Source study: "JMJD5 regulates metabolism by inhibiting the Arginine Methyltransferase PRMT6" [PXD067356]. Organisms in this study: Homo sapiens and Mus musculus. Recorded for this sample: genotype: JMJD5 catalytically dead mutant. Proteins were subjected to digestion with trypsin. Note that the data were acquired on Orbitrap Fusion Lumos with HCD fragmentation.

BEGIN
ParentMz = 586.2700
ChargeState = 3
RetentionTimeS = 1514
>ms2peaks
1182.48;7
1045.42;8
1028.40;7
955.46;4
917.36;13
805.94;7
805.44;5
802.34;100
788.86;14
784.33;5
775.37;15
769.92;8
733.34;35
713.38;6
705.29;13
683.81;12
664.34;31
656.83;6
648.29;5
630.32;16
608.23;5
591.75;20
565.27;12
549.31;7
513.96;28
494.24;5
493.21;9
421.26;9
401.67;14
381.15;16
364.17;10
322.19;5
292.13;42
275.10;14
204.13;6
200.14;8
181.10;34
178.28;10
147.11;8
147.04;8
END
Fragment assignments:
y1+ +K	147.11
y2+ +G	204.13
y3+ +C(cam)	364.17
y4+ +E	493.21
y5+ +D	608.23
y6+ +P	705.29
y7+ +P	802.34
y7++	401.67
y8+ +D	917.36
y9+ +Q	1045.42
y10+ +H	1182.48
y10++	591.75
y11++ +I	648.29
y12++ +A	683.81
y13++ +V	733.34
b2+ +YQ	292.13
b8+	955.46
y7-H2O+	784.33
y9-NH3+	1028.40
y14-NH3++	788.86
b2-NH3+	275.10
int(AIH)	322.19
int(HQD)	381.15
int(VAIH)	421.26
int(IHQD)	494.24
Candidates: {"YQVAIHQDPPDEC(cam)GK": "99%"}
Modifications: carbamidomethylation on C13
Calculated mass: 1755.7886 Da
Precursor error: -0.3 ppm
Intensity explained: 66%
Backbone bonds with an ion: 13 of 14
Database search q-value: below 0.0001
From protein: Isoform ATE1-2 of Arginyl-tRNA--protein transferase 1 (ATE1, O95260-2)
Protein positions: 298-312
Measured neutral mass: 1755.788 Da
Stretches of unproven order: Y1-Q2